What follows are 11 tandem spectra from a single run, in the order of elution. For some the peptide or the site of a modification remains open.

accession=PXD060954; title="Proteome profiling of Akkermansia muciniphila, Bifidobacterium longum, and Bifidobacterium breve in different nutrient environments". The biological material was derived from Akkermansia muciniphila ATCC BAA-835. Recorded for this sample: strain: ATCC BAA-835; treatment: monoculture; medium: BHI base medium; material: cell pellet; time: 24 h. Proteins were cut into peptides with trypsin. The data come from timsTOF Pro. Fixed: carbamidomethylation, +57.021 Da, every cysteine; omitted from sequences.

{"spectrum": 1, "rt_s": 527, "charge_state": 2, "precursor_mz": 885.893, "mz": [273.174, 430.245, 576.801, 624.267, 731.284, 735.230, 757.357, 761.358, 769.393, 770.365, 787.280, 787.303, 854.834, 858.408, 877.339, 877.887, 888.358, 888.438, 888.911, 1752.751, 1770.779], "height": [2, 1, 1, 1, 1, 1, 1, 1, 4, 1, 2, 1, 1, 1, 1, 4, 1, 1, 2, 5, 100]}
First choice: WN(+0.98)NNQEGGTPQNSAPR (0.20); WNN(+0.98)NQEGGTPQNSAPR (0.20); WNNN(+0.98)QEGGTPQNSAPR (0.15)
Positional isomers that this scan does not fully resolve.
Ions assigned under the best match:
m/z 430.245: y4
m/z 769.393: y7
m/z 787.303: b6
m/z 1770.779: precursor

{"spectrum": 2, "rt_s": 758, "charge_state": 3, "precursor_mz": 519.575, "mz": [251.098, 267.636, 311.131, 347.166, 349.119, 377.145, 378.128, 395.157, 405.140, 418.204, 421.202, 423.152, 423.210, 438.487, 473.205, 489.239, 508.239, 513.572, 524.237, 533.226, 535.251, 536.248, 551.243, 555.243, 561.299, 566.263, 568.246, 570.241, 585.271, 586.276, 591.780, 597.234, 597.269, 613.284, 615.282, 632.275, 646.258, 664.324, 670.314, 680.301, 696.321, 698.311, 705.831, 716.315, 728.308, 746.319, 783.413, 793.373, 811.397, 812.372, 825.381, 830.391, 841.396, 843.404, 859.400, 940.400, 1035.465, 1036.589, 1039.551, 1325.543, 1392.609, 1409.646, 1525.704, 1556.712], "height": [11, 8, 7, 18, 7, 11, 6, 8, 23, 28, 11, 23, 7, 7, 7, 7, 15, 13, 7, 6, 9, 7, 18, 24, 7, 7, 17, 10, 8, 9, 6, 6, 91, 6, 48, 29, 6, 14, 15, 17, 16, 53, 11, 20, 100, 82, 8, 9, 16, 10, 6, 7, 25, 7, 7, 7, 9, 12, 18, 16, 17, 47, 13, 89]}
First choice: FKGDSYIMGSAAN(-17.03)GR (0.35)
Ions assigned:
m/z 421.202: y9-H2O++
m/z 423.152: internal-GDSY
m/z 513.572: precursor-H2O+++
m/z 535.251: b5
m/z 597.269: y7-H2O
m/z 615.282: y7
m/z 632.275: y13-H2O++
m/z 670.314: a6
m/z 680.301: b6-H2O
m/z 696.321: y14-H2O++
m/z 698.311: b6
m/z 728.308: y8-H2O
m/z 746.319: y8
m/z 811.397: b7
m/z 841.396: y9-H2O
m/z 859.400: y9
m/z 1392.609: y14-NH3
m/z 1409.646: y14
m/z 1556.712: precursor

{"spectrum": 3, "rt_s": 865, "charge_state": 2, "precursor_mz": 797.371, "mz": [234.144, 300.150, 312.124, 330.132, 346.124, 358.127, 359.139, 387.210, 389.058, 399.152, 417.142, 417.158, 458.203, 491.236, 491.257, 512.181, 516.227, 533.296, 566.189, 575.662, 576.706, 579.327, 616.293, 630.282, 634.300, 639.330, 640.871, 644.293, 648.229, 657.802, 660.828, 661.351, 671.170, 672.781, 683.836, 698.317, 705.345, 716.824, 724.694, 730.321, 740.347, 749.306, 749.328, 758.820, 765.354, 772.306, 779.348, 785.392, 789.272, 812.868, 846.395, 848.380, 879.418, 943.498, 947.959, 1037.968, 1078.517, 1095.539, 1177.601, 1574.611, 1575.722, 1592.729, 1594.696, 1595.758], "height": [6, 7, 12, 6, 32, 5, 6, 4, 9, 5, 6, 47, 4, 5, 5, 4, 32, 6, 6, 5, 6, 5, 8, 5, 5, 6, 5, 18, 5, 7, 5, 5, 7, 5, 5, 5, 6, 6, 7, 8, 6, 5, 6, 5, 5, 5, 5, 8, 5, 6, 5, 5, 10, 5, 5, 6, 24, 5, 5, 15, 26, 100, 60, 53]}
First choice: SEEAVQAW(+31.99)QEAVSK (0.90)
Chemical formula: C67H104N18O27
Calculated mass: 1592.7318 Da
Stretches of unproven order: S1-E3, E10-V12, S13-K14
Ions assigned:
m/z 234.144: y2
m/z 346.124: b3
m/z 399.152: b4-H2O
m/z 417.158: b4
m/z 516.227: b5
m/z 533.296: y5
m/z 616.293: y11-NH3++
m/z 644.293: b6
m/z 661.351: y6
m/z 879.418: y7
m/z 1078.517: y9
m/z 1177.601: y10

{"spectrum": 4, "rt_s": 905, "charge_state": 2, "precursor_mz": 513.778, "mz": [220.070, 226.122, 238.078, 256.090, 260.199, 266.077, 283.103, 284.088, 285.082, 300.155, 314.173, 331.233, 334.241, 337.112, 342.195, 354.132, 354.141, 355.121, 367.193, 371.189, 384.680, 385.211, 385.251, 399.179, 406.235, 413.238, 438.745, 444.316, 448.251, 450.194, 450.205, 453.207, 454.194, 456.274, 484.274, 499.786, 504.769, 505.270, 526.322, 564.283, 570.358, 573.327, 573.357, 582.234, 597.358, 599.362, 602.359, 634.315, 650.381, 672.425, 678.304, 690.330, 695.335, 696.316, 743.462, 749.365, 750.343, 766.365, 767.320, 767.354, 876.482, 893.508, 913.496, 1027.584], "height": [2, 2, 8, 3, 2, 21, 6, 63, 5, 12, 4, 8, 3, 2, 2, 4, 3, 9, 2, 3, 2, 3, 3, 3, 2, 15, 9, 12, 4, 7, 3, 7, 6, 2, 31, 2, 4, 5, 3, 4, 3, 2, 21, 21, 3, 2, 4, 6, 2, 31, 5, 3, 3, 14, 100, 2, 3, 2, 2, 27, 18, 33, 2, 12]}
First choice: DN(-17.03)AAVEIAIK (0.70)
Ions assigned:
m/z 256.090: a3
m/z 260.199: y2
m/z 266.077: b3-H2O
m/z 284.088: b3
m/z 300.155: internal-AVE
m/z 331.233: y3
m/z 337.112: b4-H2O
m/z 355.121: b4
m/z 371.189: internal-AAVE
m/z 413.238: internal-AVEI
m/z 444.316: y4
m/z 454.194: b5
m/z 504.769: precursor-H2O++
m/z 505.270: precursor-H2O++ isotope
m/z 573.357: y5
m/z 672.425: y6
m/z 678.304: b7-H2O
m/z 696.316: b7
m/z 743.462: y7
m/z 767.354: b8
m/z 893.508: y9-H2O

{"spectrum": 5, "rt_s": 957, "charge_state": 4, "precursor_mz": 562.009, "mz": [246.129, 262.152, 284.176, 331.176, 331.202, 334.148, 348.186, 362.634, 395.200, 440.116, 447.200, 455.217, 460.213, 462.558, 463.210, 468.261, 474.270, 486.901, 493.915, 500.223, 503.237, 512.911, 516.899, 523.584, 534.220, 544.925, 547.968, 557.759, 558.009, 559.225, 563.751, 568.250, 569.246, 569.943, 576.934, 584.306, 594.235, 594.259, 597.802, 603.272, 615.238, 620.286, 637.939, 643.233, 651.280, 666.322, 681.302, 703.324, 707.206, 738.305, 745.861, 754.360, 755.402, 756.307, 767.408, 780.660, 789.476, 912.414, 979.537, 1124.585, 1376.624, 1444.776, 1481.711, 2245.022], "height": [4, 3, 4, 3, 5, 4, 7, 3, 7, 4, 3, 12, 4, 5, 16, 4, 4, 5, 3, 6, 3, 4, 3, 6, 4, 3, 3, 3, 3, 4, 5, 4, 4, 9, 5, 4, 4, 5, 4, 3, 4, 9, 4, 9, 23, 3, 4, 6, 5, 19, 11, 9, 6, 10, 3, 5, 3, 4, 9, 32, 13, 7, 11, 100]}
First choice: HDMVCLLHEKPFSGMN(+0.98)GSGK (0.98)
Chemical formula: C95H149N27O30S3
Calculated mass: 2244.0126 Da
Stretches of unproven order: D2-C5, K10-F12, G17-S18, G19-K20
Ions assigned:
m/z 348.186: y4
m/z 395.200: internal-HEK
m/z 463.210: y5
m/z 503.237: b12+++
m/z 557.759: precursor-NH3++++
m/z 558.009: precursor-NH3++++ isotope
m/z 568.250: b9++
m/z 594.259: y6
m/z 615.238: a5
m/z 620.286: y12++
m/z 643.233: b5
m/z 651.280: y7
m/z 681.302: b18+++
m/z 703.324: y19+++
m/z 738.305: y8
m/z 745.861: b12-NH3++
m/z 754.360: b12++
m/z 756.307: b6
m/z 1376.624: y13
m/z 2245.022: precursor

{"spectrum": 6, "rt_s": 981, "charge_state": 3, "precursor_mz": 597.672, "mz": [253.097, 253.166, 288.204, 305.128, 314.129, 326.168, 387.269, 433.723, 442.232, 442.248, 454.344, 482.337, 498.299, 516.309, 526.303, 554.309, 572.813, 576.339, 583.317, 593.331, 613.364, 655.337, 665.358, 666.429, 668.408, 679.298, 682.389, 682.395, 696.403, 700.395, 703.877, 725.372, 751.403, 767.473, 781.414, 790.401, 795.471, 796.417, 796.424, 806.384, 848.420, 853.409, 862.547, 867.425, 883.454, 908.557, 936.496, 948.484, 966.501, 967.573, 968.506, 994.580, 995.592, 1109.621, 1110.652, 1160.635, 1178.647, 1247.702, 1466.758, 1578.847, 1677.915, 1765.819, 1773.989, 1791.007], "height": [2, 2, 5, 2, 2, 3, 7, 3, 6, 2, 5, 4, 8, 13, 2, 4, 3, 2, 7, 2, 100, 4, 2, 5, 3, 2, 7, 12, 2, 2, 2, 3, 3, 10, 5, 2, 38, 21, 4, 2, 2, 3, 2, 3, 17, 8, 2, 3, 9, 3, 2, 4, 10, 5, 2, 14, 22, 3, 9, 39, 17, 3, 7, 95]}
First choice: LVLRPSEISNS(-18.01)PEVIR (0.90)
Chemical formula: C79H135N23O24
Calculated mass: 1790.0050 Da
Stretches of unproven order: L3-R4, P5-S6, I15-R16
Ions assigned:
m/z 288.204: y2
m/z 326.168: internal-PEV
m/z 387.269: y3
m/z 433.723: y8-NH3++
m/z 442.232: y8++
m/z 454.344: a4
m/z 482.337: b4
m/z 498.299: b9++
m/z 516.309: y4
m/z 613.364: y5
m/z 655.337: y12++
m/z 665.358: y6-NH3
m/z 666.429: b6
m/z 682.389: y6
m/z 767.473: a7
m/z 781.414: y14-NH3++
m/z 795.471: b7
m/z 796.424: y7
m/z 883.454: y8
m/z 908.557: b8
m/z 995.592: b9
m/z 1109.621: b10
m/z 1160.635: b11-H2O
m/z 1178.647: b11
m/z 1578.847: y14
m/z 1677.915: y15
m/z 1791.007: precursor

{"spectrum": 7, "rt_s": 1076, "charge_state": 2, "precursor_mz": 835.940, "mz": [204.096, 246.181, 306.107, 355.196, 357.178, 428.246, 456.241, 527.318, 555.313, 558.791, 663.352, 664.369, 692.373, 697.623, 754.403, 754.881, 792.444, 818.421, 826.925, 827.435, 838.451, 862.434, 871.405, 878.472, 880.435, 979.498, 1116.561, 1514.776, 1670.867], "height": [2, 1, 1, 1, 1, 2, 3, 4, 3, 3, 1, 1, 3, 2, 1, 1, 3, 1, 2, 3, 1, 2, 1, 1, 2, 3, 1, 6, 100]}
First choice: GVEGLVHVSELSW(+31.99)VK (0.85)
Chemical formula: C75H119N19O24
Calculated mass: 1669.8675 Da
Stretches of unproven order: G1-V2, E3-L5, L11-W13, V14-K15
Ions assigned:
m/z 246.181: y2
m/z 428.246: a5
m/z 456.241: b5
m/z 527.318: a6
m/z 555.313: b6
m/z 558.791: y9++
m/z 664.369: y5
m/z 692.373: b7
m/z 826.925: precursor-H2O++
m/z 827.435: precursor-NH3++
m/z 862.434: y7-H2O
m/z 878.472: b9
m/z 880.435: y7
m/z 979.498: y8
m/z 1116.561: y9
m/z 1514.776: y13
m/z 1670.867: precursor

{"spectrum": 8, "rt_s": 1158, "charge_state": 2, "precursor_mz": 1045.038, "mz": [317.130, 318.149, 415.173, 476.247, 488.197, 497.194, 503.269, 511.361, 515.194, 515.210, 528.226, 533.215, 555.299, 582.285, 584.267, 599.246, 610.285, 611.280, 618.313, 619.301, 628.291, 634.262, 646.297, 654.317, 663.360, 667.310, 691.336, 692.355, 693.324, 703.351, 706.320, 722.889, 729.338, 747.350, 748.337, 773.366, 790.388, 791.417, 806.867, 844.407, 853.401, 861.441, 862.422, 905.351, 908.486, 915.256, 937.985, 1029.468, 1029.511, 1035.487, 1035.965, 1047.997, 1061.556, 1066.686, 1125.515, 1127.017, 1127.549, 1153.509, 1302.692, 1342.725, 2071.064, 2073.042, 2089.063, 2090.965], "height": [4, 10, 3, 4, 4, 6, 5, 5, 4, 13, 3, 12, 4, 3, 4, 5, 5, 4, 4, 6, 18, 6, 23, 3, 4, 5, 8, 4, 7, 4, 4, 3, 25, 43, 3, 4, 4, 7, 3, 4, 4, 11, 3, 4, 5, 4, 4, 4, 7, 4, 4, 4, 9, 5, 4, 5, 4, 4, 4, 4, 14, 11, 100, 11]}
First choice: TDGGTTITPALTVAVSQDVSR (0.90)
Chemical formula: C87H149N25O34
Calculated mass: 2088.0699 Da
Stretches of unproven order: T1-G3, G4-T6, A10-L11, T12-V13, A14-V15, S16-Q17, D18-R21
Ions assigned:
m/z 476.247: y4
m/z 515.210: b6-H2O
m/z 533.215: b6
m/z 628.291: b7-H2O
m/z 646.297: b7
m/z 663.360: y13-NH3++
m/z 691.336: y6
m/z 729.338: b8-H2O
m/z 747.350: b8
m/z 773.366: y7-NH3
m/z 844.407: b9
m/z 861.441: y8
m/z 908.486: y18++
m/z 1061.556: y10
m/z 1342.725: y13
m/z 2089.063: precursor

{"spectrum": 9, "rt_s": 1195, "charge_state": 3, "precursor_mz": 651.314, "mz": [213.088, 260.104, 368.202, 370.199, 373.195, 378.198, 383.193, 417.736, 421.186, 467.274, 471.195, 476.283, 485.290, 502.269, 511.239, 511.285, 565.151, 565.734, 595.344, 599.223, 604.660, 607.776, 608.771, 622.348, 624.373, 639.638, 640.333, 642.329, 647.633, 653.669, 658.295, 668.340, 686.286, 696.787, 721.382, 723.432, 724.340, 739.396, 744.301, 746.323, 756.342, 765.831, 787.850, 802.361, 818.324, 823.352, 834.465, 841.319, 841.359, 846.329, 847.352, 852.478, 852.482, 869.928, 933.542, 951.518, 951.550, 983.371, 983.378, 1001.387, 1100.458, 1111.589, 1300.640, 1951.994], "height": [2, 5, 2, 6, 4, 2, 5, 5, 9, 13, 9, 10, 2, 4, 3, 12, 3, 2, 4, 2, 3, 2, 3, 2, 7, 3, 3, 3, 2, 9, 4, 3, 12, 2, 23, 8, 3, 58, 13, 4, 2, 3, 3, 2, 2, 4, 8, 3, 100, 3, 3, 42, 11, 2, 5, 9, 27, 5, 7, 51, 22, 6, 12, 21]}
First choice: EVKPDAVIVCPSWEWH (0.90)
Chemical formula: C90H130N22O25S
Calculated mass: 1950.9298 Da
Stretches of unproven order: E1-A6, S12-W13, E14-H16
Ions assigned:
m/z 213.088: internal-PD
m/z 260.104: internal-VC
m/z 370.199: b7++
m/z 383.193: internal-PDAV
m/z 417.736: b8-H2O++
m/z 421.186: y6++
m/z 467.274: b9-H2O++
m/z 471.195: y3
m/z 476.283: b9++
m/z 595.344: internal-PDAVIV
m/z 640.333: b6
m/z 721.382: b7-H2O
m/z 739.396: b7
m/z 744.301: y5
m/z 823.352: y6-H2O
m/z 834.465: b8-H2O
m/z 841.359: y6
m/z 852.482: b8
m/z 933.542: b9-H2O
m/z 951.550: b9
m/z 983.378: y7-H2O
m/z 1001.387: y7
m/z 1100.458: y8
m/z 1111.589: b10

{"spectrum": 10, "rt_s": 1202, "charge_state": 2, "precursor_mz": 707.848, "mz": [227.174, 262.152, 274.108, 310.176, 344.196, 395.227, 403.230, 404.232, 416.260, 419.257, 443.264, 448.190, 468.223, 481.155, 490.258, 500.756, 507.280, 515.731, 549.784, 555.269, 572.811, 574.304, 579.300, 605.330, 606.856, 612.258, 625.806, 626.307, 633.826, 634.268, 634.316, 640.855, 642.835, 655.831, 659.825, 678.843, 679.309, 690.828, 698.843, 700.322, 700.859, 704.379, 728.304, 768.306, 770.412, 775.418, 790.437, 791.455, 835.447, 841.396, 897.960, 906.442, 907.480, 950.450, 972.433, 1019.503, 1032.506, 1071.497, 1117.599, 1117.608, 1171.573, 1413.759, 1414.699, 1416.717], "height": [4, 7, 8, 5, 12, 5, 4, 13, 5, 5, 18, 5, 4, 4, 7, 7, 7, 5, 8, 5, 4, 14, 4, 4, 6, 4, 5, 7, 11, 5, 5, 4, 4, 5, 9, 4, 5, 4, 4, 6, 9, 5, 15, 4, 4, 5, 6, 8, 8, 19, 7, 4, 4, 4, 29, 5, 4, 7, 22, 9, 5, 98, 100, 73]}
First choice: PFVVMLSSEDYK (0.90)
Chemical formula: C65H99N13O20S
Calculated mass: 1413.6850 Da
Stretches of unproven order: P1-V3, S7-D10, Y11-K12
Ions assigned:
m/z 310.176: y2
m/z 344.196: b3
m/z 443.264: b4
m/z 574.304: b5
m/z 698.843: precursor-H2O++
m/z 728.304: y6
m/z 841.396: y7
m/z 972.433: y8
m/z 1071.497: y9

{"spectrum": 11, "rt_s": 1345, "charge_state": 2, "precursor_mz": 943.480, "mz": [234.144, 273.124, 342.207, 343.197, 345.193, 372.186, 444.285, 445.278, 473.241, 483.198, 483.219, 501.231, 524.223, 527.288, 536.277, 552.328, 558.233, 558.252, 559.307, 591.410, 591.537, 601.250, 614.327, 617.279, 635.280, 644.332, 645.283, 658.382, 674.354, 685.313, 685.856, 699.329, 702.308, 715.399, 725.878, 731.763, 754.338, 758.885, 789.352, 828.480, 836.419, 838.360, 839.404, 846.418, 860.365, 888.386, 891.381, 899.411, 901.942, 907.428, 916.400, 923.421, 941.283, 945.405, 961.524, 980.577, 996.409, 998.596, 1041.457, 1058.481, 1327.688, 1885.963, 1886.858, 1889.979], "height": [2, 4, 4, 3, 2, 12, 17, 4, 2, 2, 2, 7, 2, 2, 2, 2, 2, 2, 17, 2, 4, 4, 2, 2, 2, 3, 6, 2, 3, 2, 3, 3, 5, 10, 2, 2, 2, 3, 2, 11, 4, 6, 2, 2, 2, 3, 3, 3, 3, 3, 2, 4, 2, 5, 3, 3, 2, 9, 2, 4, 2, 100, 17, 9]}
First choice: SQGVEGSGWGILGVDPISK (0.99)
Chemical formula: C83H132N22O28
Calculated mass: 1884.9581 Da
Stretches of unproven order: S1-G3, P16-I17, S18-K19
Ions assigned:
m/z 234.144: y2
m/z 273.124: b3
m/z 372.186: b4
m/z 444.285: y4
m/z 483.219: b5-H2O
m/z 501.231: b5
m/z 558.252: b6
m/z 559.307: y5
m/z 645.283: b7
m/z 658.382: y6
m/z 702.308: b8
m/z 715.399: y7
m/z 828.480: y8
m/z 888.386: b9
m/z 945.405: b10
m/z 980.577: y10-H2O
m/z 998.596: y10
m/z 1041.457: b11-NH3
m/z 1058.481: b11
m/z 1327.688: b14
m/z 1885.963: precursor